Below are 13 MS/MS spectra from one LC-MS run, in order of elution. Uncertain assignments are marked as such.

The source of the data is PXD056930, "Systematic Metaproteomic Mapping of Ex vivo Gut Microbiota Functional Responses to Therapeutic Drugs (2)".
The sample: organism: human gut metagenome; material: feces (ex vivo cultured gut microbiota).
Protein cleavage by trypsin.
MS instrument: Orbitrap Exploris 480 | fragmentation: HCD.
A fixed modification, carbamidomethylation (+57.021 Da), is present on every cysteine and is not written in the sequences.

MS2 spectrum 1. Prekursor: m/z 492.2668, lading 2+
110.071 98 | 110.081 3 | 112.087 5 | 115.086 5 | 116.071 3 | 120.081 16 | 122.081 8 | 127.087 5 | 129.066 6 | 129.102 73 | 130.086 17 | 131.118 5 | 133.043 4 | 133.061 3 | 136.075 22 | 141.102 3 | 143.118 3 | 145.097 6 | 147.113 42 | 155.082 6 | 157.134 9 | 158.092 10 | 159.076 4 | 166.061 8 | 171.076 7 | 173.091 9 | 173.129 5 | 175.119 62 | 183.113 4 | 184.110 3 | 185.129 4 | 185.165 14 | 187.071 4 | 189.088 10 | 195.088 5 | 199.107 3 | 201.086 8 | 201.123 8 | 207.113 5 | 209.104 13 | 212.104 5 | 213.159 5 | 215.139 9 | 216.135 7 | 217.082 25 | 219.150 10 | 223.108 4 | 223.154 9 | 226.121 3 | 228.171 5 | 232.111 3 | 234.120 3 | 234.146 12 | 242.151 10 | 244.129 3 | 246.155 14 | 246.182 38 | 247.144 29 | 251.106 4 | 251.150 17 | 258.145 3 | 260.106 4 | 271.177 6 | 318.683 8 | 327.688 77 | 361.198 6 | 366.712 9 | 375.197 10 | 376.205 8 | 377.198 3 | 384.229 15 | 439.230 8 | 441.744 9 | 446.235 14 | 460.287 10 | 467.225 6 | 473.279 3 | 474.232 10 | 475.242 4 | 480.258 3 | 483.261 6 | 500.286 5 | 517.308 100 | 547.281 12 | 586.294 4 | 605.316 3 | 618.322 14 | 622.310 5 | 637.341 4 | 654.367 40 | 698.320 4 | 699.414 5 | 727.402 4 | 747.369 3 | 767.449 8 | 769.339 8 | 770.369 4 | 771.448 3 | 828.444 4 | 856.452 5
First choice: not identified
Neutral mass: 982.519 Da

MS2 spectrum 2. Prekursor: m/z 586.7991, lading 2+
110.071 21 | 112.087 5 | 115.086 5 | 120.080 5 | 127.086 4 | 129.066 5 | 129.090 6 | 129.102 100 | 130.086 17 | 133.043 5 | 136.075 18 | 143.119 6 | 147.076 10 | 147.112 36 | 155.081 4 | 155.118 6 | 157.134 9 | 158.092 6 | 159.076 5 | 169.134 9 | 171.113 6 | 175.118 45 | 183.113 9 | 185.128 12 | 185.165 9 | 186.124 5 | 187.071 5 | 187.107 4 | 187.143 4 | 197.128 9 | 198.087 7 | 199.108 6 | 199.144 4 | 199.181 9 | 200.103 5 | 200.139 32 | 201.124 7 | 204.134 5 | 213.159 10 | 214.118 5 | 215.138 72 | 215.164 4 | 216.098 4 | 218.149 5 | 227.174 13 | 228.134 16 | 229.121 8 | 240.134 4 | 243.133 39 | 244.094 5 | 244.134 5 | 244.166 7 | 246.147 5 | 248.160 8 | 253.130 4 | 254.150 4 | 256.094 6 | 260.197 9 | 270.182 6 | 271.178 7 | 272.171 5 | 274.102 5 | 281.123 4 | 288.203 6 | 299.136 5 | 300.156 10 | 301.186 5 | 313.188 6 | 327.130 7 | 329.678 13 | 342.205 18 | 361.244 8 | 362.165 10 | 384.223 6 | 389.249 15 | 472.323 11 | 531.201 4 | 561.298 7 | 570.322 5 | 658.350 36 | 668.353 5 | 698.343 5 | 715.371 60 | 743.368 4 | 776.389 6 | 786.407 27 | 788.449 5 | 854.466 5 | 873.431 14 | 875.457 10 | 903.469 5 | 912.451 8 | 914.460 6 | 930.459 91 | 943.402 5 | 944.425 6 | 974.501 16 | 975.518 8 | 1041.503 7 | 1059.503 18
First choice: LEGSAGPGDTIR
P(correct): 99%
Modified residues: none; Molecular formula: C48H81N15O19; Explained intensity: 44%; Neutral mass: 1171.584 Da; Specificity: one end was not made by the enzyme
Annotated peaks: Imm-R-NH3 at 112.087, int(GP-CO) at 127.086, int(AG) at 129.066, int(GP) at 155.081, y1-NH3 at 158.092, int(SA) at 159.076, y1 at 175.118, int(EG) at 187.071, int(GSA-H2O) at 198.087, a2 at 215.138, int(GSA) at 216.098, b2 at 243.133, int(EGS-H2O) at 256.094, y2-NH3 at 271.178, int(EGS) at 274.102, y2 at 288.203, b3 at 300.156, int(GPGD) at 327.130, y6 2+ at 329.678, y3 at 389.249, y5 at 561.298, y6 at 658.350, y7-NH3 at 698.343, y7 at 715.371, y8 at 786.407, y10-H2O at 912.451, y10 at 930.459, y11-H2O at 1041.503, y11 at 1059.503

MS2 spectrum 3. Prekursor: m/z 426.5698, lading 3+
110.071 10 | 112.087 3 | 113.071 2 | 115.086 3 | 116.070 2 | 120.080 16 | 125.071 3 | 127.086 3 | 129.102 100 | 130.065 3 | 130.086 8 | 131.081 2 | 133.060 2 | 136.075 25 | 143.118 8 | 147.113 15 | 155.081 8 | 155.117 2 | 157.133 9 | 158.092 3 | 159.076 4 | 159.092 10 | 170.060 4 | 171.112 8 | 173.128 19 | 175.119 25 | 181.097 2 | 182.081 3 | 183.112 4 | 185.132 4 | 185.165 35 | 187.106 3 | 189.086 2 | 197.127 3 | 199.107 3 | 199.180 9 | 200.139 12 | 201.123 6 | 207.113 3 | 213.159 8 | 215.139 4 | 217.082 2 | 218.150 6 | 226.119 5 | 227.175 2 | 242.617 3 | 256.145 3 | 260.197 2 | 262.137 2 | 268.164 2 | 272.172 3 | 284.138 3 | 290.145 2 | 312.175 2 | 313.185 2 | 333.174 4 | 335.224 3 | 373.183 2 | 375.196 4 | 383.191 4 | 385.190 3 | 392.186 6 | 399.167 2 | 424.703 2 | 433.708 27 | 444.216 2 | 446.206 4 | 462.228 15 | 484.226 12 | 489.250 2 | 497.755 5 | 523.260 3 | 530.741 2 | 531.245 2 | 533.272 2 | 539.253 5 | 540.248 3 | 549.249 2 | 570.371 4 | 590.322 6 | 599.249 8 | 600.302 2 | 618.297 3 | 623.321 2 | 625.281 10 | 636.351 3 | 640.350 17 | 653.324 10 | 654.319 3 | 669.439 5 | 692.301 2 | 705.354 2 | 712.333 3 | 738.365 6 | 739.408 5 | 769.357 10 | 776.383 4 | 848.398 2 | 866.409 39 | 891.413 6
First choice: LVAKPGLDGHDR
P(correct): 99%
Modified residues: none; Molecular formula: C55H92N18O17; Explained intensity: 29%; Neutral mass: 1276.688 Da; Specificity: one end was not made by the enzyme
Annotated peaks: Imm-H at 110.071, Imm-R-NH3 at 112.087, y1-NH3 at 158.092, y1 at 175.119, a2 at 185.165, b2 at 213.159, y4 2+ at 242.617, int(PGL) at 268.164, y2 at 290.145, int(PGLD) at 383.191, y8-H2O 2+ at 424.703, y8 2+ at 433.708, y4 at 484.226, y9 2+ at 497.755, y10 2+ at 533.272, y5 at 599.249, y6 at 712.333, y7 at 769.357, y8-H2O at 848.398, y8 at 866.409

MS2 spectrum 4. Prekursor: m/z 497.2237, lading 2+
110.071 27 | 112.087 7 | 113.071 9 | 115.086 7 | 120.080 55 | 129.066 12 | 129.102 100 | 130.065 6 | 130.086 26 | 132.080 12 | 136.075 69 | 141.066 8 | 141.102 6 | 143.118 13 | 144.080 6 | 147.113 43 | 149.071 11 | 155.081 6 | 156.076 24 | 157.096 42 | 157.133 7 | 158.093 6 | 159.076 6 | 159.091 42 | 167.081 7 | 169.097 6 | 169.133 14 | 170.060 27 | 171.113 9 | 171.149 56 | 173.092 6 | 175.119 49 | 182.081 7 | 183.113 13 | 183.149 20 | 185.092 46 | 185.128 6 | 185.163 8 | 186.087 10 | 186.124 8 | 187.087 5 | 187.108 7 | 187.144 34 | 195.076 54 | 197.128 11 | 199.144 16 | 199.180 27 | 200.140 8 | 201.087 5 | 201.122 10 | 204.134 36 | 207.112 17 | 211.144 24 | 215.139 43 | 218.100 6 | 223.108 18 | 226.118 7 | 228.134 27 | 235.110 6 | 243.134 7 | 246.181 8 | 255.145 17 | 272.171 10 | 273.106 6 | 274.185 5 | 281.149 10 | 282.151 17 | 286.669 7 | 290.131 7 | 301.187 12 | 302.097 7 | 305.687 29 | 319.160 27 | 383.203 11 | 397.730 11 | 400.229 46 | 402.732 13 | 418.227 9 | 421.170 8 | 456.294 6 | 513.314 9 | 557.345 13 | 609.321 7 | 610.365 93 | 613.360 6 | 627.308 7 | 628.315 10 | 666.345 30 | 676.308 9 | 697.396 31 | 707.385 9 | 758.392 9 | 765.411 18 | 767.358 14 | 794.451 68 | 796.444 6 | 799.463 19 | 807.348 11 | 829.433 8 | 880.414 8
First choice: WMEEVN(+0.98)GK
P(correct): 90%
Modified residues: deamidation on N6; Molecular formula: C43H64N10O15S; Explained intensity: 17%; Neutral mass: 992.433 Da
Annotated peaks: y1-H2O at 129.102, y1-NH3 at 130.086, y1 at 147.113, Imm-W at 159.091, y2-H2O at 186.124, y2-NH3 at 187.108, y2 at 204.134, a2 at 290.131, y3 at 319.160, y4 at 418.227, y6 at 676.308, y7 at 807.348

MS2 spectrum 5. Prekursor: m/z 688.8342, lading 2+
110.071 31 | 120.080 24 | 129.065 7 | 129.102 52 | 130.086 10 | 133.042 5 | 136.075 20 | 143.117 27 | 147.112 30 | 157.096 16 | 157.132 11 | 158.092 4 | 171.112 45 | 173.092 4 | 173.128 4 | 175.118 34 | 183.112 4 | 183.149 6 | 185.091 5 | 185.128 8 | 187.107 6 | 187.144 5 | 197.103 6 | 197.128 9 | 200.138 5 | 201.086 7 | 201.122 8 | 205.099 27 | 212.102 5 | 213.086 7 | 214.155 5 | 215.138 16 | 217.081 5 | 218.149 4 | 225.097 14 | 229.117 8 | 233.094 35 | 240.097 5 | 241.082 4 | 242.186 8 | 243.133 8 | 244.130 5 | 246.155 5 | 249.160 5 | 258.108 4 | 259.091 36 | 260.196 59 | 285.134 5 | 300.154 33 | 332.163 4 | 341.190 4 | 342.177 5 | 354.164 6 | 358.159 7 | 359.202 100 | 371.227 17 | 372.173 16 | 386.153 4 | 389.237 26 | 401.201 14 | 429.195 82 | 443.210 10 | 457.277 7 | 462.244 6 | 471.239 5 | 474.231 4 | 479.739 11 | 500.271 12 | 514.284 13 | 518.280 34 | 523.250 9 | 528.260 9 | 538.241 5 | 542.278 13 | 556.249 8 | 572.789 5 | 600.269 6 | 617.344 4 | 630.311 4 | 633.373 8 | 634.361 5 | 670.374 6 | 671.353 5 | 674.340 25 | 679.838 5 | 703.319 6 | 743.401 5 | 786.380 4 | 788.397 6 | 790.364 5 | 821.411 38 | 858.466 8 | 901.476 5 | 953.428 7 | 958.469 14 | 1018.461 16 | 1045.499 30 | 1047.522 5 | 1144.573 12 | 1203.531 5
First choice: TMVSHFSIDPSR
P(correct): 99%
Modified residues: none; Molecular formula: C59H93N17O19S; Explained intensity: 34%; Neutral mass: 1375.654 Da; Specificity: one end was not made by the enzyme
Annotated peaks: Imm-H at 110.071, Imm-F at 120.080, y1-NH3 at 158.092, y1 at 175.118, a2 at 205.099, b2 at 233.094, b3 at 332.163, y3-H2O at 341.190, y3-NH3 at 342.177, y3 at 359.202, b8-H2O 2+ at 443.210, y4 at 474.231, y8 2+ at 479.739, y9 2+ at 523.250, a5 at 528.260, b5-H2O at 538.241, b5 at 556.249, y10 2+ at 572.789, y6 at 674.340, b6 at 703.319, y7 at 821.411, y8 at 958.469, b9 at 1018.461, y9 at 1045.499, y10 at 1144.573

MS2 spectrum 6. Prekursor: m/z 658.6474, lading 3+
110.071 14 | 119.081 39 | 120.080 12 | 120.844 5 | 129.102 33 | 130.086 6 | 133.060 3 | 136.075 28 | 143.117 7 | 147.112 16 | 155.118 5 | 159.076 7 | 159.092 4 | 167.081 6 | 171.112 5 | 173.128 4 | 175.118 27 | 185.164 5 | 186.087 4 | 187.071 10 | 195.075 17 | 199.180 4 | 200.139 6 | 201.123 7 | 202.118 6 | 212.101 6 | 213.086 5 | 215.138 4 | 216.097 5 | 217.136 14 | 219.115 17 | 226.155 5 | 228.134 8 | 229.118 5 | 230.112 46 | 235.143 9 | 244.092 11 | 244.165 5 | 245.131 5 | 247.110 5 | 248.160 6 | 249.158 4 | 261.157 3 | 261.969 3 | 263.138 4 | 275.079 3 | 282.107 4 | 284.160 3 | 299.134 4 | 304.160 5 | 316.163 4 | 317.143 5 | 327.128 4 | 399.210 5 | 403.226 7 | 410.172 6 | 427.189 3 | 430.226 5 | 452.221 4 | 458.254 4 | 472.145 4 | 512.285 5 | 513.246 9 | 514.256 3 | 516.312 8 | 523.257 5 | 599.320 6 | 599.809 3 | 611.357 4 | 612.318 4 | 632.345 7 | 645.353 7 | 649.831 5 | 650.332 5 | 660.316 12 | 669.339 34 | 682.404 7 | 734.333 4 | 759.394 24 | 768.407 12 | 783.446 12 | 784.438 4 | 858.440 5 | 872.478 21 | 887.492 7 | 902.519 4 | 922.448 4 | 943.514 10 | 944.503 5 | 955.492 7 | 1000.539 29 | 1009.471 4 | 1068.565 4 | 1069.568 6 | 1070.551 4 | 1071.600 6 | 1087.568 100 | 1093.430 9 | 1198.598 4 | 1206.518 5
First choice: QMNDEIHQN(-17.03)LVGVSNHR
P(correct): 15%
Next best: QMN(-17.03)DEIHQNLVGVSNHR - 10%; QMNDEIHQ(-17.03)NLVGVSNHR - 10%
Too few site-determining ions to place the modification firmly.
Neutral mass: 1972.920 Da
Annotated peaks, assuming the first: Imm-H at 110.071, y1 at 175.118, b4-NH3 at 472.145, y4 at 513.246, y5 at 612.318, y6 at 669.339, y7 at 768.407, b9 at 1093.430, b10 at 1206.518

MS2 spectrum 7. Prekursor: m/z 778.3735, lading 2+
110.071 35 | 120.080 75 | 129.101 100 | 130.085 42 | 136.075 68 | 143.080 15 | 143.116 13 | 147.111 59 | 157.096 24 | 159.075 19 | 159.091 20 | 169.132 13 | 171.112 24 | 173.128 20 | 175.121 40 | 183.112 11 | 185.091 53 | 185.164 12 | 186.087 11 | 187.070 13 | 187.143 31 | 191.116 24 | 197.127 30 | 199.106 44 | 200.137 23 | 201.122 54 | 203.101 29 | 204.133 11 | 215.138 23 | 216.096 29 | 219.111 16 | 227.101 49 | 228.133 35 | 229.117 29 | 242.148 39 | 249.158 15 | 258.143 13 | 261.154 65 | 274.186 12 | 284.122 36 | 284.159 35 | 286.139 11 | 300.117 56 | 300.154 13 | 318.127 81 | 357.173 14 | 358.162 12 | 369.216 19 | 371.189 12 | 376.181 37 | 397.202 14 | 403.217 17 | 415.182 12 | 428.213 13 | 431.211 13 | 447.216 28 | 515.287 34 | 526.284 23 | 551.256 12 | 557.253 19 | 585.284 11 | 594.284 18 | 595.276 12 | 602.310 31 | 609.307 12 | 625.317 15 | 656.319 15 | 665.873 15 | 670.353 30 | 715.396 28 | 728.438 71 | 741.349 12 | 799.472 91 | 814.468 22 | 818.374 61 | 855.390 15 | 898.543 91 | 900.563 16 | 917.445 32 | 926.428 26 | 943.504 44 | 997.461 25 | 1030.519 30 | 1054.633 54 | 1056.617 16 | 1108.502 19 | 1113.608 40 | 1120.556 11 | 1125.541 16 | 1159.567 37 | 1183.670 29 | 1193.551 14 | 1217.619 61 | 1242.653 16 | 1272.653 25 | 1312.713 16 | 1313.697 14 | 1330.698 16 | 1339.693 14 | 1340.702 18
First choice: TTDIQAANFFAN(+0.98)NK
P(correct): 90%
Next best: TTDIQAANFFANN(+0.98)K - 5%
Too few site-determining ions to place the modification firmly.
Modified residues: deamidation on N12; Molecular formula: C68H102N18O24; Explained intensity: 28%; Neutral mass: 1554.732 Da
Annotated peaks, assuming the first: Imm-F at 120.080, y1-H2O at 129.101, y1-NH3 at 130.085, y1 at 147.111, b2-H2O at 185.091, b2 at 203.101, y2 at 261.154, b3-H2O at 300.117, b3 at 318.127, int(DIQ) at 357.173, y3 at 376.181, a4 at 403.217, int(DIQA) at 428.213, b4 at 431.211, y4 at 447.216, y5 at 594.284, y6 at 741.349, y7 at 855.390, y8 at 926.428, y9 at 997.461, y10-NH3 at 1108.502

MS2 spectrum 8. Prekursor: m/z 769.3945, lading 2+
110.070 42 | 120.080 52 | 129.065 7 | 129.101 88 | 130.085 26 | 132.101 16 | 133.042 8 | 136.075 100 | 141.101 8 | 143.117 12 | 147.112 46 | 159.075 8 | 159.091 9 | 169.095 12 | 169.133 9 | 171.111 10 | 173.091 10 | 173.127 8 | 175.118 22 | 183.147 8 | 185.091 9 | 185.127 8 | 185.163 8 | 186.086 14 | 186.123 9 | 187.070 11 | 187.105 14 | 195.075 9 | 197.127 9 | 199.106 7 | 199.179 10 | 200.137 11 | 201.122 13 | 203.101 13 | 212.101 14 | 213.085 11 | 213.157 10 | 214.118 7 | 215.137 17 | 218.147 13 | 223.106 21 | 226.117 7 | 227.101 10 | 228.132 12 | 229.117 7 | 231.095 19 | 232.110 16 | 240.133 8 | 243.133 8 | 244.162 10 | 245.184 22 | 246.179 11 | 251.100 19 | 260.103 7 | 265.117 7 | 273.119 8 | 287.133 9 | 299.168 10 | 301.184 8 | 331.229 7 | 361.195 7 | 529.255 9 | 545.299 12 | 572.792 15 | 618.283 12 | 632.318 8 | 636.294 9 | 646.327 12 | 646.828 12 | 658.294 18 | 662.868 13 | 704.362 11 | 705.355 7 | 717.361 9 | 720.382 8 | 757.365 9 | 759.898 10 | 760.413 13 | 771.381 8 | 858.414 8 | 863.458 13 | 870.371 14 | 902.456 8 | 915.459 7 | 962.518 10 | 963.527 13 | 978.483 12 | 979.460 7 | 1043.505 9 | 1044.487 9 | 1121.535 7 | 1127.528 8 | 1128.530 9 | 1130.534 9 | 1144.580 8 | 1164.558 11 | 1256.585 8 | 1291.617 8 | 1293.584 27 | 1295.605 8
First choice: YSGQTVKVDGEELL
P(correct): 85%
Modified residues: none; Molecular formula: C67H108N16O25; Explained intensity: 18%; Neutral mass: 1536.774 Da; Specificity: one end was not made by the enzyme
Annotated peaks: y1 at 132.101, Imm-Y at 136.075, a2 at 223.106, y2 at 245.184, b2 at 251.100, b6-H2O at 618.283, b6 at 636.294, b8 at 863.458, b9 at 978.483, b12 at 1293.584

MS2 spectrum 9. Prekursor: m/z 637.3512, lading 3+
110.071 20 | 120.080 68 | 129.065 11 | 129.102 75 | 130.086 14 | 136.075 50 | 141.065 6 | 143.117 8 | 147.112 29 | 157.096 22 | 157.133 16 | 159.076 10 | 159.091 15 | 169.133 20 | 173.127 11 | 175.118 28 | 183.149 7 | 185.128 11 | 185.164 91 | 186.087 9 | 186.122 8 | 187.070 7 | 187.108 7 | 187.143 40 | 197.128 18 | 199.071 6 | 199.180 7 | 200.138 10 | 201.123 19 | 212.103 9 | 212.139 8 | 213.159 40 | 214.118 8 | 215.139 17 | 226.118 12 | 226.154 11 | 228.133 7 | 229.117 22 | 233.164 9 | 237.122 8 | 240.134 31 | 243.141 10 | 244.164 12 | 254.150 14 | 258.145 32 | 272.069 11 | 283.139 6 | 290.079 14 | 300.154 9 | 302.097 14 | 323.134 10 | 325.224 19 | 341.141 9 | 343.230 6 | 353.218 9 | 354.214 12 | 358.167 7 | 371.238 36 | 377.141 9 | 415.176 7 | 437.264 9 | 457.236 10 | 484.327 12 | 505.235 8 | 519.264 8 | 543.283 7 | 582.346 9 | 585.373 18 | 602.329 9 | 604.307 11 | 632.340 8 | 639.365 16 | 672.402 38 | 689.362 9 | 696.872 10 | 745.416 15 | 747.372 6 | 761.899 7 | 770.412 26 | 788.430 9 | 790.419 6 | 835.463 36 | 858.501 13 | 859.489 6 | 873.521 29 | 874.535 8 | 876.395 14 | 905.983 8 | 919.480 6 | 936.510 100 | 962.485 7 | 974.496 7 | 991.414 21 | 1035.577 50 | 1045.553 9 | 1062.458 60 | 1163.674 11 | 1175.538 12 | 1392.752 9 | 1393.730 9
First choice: VGTIFN(+0.98)NKVTYSTLPVR
P(correct): 80%
Next best: VGTIFNN(+0.98)KVTYSTLPVR - 20%
Too few site-determining ions to place the modification firmly.
Neutral mass: 1909.032 Da
Annotated peaks, assuming the first: Imm-F at 120.080, a2 at 129.102, Imm-Y at 136.075, int(GT-H2O) at 141.065, b2 at 157.096, int(GT) at 159.076, int(PV-CO) at 169.133, int(VT-CO) at 173.127, y1 at 175.118, y3 2+ at 186.122, int(TI-CO) at 187.143, int(PV) at 197.128, int(VT) at 201.123, int(TI) at 215.139, b3-H2O at 240.134, b3 at 258.145, b4-H2O at 353.218, y3-NH3 at 354.214, y3 at 371.238, int(FN(+0.98)N) at 377.141, int(N(+0.98)NKV) at 457.236, y4 at 484.327, int(FN(+0.98)NK) at 505.235, y10 2+ at 582.346, y5 at 585.373, y11 2+ at 639.365, y6 at 672.402, y12 2+ at 696.872, b7 at 747.372, b14-NH3 2+ at 761.899, b14 2+ at 770.412, y7 at 835.463, y16 2+ at 905.983, y8-NH3 at 919.480, y8 at 936.510, y9 at 1035.577, y10 at 1163.674, y12 at 1392.752

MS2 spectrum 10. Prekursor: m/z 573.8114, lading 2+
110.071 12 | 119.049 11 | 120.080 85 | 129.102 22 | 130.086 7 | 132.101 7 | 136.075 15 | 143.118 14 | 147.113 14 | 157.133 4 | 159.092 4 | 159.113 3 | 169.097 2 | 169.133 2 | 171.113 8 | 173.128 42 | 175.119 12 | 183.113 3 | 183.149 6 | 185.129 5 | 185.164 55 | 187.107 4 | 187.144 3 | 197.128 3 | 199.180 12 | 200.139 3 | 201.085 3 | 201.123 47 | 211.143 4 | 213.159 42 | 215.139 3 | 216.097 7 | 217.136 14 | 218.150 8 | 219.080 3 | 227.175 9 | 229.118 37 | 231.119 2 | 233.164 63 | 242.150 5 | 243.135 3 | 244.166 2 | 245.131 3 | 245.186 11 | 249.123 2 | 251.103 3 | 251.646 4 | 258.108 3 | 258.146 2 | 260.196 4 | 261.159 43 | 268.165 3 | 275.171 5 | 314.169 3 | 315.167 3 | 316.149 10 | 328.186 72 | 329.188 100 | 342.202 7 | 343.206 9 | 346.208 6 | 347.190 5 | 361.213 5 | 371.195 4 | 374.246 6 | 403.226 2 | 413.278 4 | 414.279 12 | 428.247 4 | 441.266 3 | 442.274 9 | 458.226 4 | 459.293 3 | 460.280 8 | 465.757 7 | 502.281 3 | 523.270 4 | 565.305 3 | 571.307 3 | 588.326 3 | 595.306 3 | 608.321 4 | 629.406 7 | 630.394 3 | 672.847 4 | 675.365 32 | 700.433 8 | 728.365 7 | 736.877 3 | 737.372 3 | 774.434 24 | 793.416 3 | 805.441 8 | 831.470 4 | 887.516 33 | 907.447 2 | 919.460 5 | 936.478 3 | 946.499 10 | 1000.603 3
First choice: SLDMAGLIAGAK
P(correct): 99%
Modified residues: none; Molecular formula: C49H87N13O16S; Explained intensity: 19%; Neutral mass: 1145.608 Da; Specificity: one end was not made by the enzyme
Annotated peaks: y1-H2O at 129.102, y1-NH3 at 130.086, y1 at 147.113, a2 at 173.128, b2-H2O at 183.113, y2-H2O at 200.139, b2 at 201.123, y2 at 218.150, int(AGL) at 242.150, y3-NH3 at 258.146, y3 at 275.171, b3 at 316.149, y8-NH3 2+ at 342.202, y4 at 346.208, y5 at 459.293, parent-NH3 2+ at 565.305, y7 at 629.406, y8 at 700.433, y9 at 831.470, y10 at 946.499

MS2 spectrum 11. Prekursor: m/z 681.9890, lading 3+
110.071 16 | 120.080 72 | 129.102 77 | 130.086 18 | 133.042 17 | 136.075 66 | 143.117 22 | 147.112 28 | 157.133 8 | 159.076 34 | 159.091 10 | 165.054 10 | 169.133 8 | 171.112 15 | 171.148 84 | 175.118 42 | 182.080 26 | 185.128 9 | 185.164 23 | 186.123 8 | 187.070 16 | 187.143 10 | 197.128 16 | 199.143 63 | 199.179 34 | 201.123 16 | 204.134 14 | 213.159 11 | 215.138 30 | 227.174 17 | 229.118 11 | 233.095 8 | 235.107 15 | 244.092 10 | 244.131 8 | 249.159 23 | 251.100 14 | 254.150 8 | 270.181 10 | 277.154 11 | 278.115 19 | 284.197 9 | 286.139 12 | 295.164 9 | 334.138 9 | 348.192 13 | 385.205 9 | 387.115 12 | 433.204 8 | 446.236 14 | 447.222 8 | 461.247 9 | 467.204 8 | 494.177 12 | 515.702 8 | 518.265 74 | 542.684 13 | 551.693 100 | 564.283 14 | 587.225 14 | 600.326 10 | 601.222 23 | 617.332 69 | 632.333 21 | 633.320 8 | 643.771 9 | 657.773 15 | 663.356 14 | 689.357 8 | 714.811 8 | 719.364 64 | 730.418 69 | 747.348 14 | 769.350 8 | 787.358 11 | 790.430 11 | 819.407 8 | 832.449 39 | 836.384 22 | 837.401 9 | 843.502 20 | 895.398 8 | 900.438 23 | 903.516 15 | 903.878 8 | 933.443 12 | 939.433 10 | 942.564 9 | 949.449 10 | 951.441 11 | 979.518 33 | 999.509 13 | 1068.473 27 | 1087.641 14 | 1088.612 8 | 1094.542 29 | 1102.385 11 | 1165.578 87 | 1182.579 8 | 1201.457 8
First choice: DAGTSTSDITDVILVGGQTR and a calcium ion in place of two protons (+37.947 Da), position not fixed by the fragments
P(correct): 40%
Neutral mass: 2042.945 Da
Annotated peaks: a2 at 159.076, y1 at 175.118, b2 at 187.070, b3 at 244.092, y4 at 461.247, y5 at 518.265, y6 at 617.332, y7 at 730.418, y8 at 843.502, y9 at 942.564, b11 at 1102.385, b12 at 1201.457

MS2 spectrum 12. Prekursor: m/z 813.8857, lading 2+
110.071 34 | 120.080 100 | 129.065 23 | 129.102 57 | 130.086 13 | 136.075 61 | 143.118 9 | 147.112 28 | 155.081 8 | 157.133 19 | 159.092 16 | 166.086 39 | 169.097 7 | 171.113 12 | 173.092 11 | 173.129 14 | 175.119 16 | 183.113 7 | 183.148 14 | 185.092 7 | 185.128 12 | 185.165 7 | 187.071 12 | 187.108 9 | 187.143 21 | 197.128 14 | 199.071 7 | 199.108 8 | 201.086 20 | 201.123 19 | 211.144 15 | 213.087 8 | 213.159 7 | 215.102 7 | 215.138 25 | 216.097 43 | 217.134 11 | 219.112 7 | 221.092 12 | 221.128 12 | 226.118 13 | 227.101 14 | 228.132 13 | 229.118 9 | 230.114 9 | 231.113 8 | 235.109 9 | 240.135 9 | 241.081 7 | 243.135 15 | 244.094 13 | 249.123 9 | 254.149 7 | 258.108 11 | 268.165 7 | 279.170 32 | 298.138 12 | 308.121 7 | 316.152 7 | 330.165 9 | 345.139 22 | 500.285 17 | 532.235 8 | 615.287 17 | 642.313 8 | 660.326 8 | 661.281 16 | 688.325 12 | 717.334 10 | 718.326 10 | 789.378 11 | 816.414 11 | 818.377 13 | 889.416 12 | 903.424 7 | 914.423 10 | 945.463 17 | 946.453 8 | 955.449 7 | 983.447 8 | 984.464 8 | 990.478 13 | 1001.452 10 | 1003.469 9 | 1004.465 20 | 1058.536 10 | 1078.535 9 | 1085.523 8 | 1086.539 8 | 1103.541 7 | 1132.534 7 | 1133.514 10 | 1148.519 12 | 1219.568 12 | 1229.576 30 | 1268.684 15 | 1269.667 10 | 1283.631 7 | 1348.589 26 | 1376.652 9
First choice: TNETNKPESFAELF
P(correct): 99%
Modified residues: none; Molecular formula: C72H107N17O26; Explained intensity: 25%; Neutral mass: 1625.757 Da; Specificity: one end was not made by the enzyme
Annotated peaks: Imm-F at 120.080, y1 at 166.086, b2-NH3 at 199.071, b2 at 216.097, y2 at 279.170, b3 at 345.139, int(PESFA) at 532.235, a6 at 660.326, int(PESFAE) at 661.281, b6 at 688.325, b8 at 914.423, b9-H2O at 983.447, b9 at 1001.452, b10 at 1148.519, b11 at 1219.568, b12 at 1348.589

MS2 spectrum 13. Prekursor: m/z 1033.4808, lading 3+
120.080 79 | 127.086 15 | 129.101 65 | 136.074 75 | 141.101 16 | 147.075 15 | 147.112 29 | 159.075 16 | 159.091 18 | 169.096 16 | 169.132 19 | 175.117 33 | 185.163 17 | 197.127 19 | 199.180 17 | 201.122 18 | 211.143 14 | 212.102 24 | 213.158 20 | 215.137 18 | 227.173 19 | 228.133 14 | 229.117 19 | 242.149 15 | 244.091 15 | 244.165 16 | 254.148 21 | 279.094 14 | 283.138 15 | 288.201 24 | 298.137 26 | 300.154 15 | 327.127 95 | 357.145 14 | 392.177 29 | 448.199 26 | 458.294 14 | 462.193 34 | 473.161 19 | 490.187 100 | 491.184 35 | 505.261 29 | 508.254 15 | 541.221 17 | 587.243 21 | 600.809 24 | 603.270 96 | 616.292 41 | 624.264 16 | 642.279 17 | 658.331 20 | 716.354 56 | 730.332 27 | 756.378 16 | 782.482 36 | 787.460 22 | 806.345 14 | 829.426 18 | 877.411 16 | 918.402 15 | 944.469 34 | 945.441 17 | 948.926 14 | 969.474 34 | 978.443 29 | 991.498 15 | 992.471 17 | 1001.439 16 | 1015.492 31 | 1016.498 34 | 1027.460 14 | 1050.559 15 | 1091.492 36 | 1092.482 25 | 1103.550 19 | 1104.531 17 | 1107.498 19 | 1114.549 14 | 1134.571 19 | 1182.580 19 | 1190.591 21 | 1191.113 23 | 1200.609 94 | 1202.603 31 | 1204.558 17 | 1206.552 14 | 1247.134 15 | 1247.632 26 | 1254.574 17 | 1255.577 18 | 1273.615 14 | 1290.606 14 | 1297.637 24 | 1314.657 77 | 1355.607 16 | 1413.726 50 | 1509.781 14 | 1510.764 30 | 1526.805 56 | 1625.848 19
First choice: YDLLINGEWVPAEGGETFETFNPAN(+0.98)GEK
P(correct): 85%
Modified residues: deamidation on N25; Molecular formula: C140H200N32O48; Explained intensity: 22%; Neutral mass: 3097.421 Da
Annotated peaks: Imm-F at 120.080, y1-H2O at 129.101, Imm-Y at 136.074, y1 at 147.112, Imm-W at 159.091, b2 at 279.094, b3 at 392.177, y4 at 448.199, b4 at 505.261, y6 at 616.292, y7 at 730.332, y8 at 877.411, y9 at 978.443, parent-H2O 3+ at 1027.460, b9 at 1104.531, y10 at 1107.498, y11 at 1254.574, y11 isotope at 1255.577, y12 at 1355.607